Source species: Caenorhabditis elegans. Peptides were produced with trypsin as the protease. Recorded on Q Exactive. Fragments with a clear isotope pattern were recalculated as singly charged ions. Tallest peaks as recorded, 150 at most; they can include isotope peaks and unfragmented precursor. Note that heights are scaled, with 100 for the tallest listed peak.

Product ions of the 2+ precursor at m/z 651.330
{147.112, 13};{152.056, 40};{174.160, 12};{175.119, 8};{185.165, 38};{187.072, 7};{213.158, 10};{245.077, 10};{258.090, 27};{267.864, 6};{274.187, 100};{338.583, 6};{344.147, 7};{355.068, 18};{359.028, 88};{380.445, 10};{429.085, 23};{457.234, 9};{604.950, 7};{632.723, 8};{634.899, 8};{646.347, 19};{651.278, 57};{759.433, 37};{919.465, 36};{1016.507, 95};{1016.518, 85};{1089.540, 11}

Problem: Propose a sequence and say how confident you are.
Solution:
1. ADVPC(cam)LSGIDVR: 99%

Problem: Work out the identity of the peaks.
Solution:
  175.119 y1
  274.187 y2
  646.347 y6
  759.433 y7
  919.465 y8
  1016.518 y9
  187.072 b2

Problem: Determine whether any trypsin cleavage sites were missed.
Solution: Missed sites: 0.